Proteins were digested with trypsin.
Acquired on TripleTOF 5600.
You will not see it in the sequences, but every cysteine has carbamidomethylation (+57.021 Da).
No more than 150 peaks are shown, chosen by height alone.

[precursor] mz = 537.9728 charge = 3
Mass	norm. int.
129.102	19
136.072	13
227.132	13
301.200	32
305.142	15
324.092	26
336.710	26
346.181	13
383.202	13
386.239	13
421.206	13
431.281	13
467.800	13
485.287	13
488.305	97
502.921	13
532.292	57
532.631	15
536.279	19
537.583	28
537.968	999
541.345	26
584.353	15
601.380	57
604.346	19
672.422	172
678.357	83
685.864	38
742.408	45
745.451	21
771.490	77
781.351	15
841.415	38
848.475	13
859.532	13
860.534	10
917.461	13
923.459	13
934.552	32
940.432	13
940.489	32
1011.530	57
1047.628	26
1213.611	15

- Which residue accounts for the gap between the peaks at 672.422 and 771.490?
  That is a gap of 99.068, so it matches valine (V) (residue mass 99.068).

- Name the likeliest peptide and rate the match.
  {"KLYCIYVAIGQKR": "firm"}

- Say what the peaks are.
  - 336.710: y6^2+
- 386.239: y7^2+
- 532.292: precursor-17^3+
- 537.968: precursor^3+
- 584.353: y5-17
- 601.380: y5
- 604.346: y10^2+
- 672.422: y6
- 678.357: b5
- 685.864: y11^2+
- 742.408: y12^2+
- 771.490: y7
- 841.415: b6
- 923.459: b7-17
- 934.552: y8
- 940.489: b7
- 1011.530: b8
- 1047.628: y9

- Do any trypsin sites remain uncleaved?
  2 found, after K1 and K12.

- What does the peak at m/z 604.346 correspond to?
  For m/z 604.346, the assignment is y10^2+: the last 10 residues (CIYVAIGQKR), charge 2+.

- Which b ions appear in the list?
  b5, b6, b7 and b8.